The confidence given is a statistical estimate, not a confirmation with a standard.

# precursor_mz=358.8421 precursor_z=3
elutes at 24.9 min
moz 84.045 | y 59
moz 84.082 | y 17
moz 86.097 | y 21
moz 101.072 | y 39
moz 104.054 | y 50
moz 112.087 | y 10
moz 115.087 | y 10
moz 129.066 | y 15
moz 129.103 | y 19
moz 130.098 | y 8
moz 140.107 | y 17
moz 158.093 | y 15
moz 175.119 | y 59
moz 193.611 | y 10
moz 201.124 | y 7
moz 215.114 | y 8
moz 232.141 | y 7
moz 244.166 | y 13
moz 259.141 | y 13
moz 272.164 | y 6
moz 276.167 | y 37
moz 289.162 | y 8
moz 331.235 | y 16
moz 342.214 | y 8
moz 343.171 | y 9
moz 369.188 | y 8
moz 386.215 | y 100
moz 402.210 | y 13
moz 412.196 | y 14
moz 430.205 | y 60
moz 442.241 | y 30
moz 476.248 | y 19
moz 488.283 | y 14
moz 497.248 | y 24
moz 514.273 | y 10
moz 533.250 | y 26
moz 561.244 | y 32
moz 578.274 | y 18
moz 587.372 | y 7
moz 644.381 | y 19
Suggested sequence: RGESMQPNR, 0.99
Molecular formula: C41H71N17O15S | Monoisotopic mass: 1073.5036 Da | Precursor error: +0.8 ppm | Backbone bonds with an ion: 6 of 8 | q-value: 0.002
Labelled peaks: y1 175.119; y2 289.162; y3 386.215; y3^2 193.611; y4 514.273; b3 343.171; b4 430.205; b5 561.244; y1-NH3 158.093; y3-NH3 369.188; y4-NH3 497.248; b4-H2O 412.196; a4 402.210; a5 533.250; Imm-E-H2O 84.045; Imm-Q 101.072; Imm-M 104.054; Imm-R-NH3 112.087

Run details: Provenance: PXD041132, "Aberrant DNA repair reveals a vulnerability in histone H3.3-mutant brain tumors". The sample was sourced from Homo sapiens. The sample: strain: U2OS; material: cells (histone gel bands from total extract). The peptides come from proteins digested with trypsin. Fragment spectra were generated by HCD and measured on Q Exactive HF.